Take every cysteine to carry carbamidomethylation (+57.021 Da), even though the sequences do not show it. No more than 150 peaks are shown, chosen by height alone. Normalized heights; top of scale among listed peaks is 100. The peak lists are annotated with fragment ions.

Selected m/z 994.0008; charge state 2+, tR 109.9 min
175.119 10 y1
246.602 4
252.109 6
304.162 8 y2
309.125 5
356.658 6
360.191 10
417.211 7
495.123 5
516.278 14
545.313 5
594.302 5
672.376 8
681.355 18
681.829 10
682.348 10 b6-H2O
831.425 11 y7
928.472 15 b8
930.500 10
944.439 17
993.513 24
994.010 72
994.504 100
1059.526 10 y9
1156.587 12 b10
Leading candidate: RMLAMPIDLDTLSPEER (prob. 0.90)
Modifications: none
Elemental formula: C84H143N23O28S2
Precursor mass error: -2.2 ppm
Backbone bonds with an ion: 4 of 16
Protein: Large ribosomal subunit protein mL55 (MRPL55, Q7Z7F7)
Residues: 73-89
Order not shown by the fragments: R1-D8, L9-D10, T11-E15

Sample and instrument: The sample under study is from Homo sapiens. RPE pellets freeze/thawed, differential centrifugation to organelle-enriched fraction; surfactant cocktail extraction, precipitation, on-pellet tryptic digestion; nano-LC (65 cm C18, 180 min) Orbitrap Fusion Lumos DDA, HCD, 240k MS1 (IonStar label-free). Digestion was done with trypsin. Acquisition instrument: Orbitrap Fusion Lumos.